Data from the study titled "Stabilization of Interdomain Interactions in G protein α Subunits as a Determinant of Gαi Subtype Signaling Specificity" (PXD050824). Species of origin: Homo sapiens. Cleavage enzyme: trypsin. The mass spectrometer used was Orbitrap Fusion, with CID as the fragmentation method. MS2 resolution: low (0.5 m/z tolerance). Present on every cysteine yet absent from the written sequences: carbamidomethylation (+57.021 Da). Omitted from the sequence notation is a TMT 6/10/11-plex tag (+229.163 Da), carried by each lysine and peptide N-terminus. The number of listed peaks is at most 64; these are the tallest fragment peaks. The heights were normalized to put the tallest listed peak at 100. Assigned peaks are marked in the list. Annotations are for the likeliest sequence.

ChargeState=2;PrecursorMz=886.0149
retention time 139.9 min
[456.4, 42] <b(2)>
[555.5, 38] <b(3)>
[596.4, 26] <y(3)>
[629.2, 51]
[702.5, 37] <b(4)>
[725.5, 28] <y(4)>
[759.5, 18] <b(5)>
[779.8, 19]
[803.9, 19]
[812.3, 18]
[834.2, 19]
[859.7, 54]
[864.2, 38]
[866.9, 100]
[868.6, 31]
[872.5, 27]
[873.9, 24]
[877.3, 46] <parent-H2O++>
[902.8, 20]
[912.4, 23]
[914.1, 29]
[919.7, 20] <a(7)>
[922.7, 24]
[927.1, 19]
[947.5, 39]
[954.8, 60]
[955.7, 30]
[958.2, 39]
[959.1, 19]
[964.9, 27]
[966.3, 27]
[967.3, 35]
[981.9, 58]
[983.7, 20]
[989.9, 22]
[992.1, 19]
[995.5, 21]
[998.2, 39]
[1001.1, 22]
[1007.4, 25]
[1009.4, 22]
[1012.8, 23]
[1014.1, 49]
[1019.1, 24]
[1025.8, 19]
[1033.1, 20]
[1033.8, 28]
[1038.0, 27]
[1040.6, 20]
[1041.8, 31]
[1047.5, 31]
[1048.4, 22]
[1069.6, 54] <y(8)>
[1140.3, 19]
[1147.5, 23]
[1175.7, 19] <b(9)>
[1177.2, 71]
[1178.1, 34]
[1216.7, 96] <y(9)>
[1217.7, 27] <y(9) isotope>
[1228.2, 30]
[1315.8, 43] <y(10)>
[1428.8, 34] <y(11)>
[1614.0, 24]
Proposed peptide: LLVFGGMVEYGK
Probability: 99%
Modifications: only the fixed ones | Elemental formula: C78[13C]8H137N15[15N]2O20S | Calculated monoisotopic mass: 1770.0156 Da | Precursor error: -0.2 ppm | Matched intensity: 26% | Bond coverage: 7 of 11 | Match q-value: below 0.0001 | From protein: Host cell factor 1 (HCFC1, P51610) | Neutral mass: 1770.015 Da